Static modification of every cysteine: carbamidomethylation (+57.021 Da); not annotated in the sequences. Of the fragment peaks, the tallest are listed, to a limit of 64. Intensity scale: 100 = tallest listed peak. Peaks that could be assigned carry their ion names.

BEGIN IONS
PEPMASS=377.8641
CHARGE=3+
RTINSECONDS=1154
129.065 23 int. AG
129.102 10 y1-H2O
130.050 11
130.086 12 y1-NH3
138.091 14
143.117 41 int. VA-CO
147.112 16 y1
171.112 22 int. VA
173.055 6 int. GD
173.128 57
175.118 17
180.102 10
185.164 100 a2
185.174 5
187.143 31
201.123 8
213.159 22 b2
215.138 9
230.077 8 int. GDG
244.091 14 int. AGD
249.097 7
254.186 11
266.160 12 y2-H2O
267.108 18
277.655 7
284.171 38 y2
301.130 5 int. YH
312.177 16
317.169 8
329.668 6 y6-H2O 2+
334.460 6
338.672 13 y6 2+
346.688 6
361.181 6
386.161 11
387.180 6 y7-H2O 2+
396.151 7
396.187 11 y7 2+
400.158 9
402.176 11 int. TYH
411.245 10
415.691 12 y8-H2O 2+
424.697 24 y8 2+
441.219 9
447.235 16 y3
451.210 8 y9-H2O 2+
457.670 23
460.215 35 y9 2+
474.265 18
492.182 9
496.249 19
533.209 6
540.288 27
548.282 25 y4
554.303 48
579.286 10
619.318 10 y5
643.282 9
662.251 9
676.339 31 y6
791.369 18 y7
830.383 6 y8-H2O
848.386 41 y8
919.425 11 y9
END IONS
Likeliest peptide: LVAGDGATYHK
Assignment confidence: secure
Modifications: none | Formula: C50H78N14O16 | Theoretical neutral mass: 1130.5720 Da | Mass error: -1.4 ppm | Cleavages seen: 9 of 10 | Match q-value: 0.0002 | Protein's organism: Nitrososphaera viennensis | Precursor neutral mass: 1130.570 Da | Order not shown by the fragments: L1-V2

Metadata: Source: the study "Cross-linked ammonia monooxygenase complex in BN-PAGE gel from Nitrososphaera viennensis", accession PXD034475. Sampled organism(s): Nitrososphaera viennensis EN76. Conditions of this sample: strain: EN76; material: membrane protein complex (ammonia monooxygenase band); treatment: DSSO cross-linking; medium: freshwater medium with ammonium chloride and pyruvate, continuous culture; extract: DDM membrane extract, BN-PAGE band 7. Cleavage enzyme: trypsin. Data were collected with HCD fragmentation on Q Exactive HF.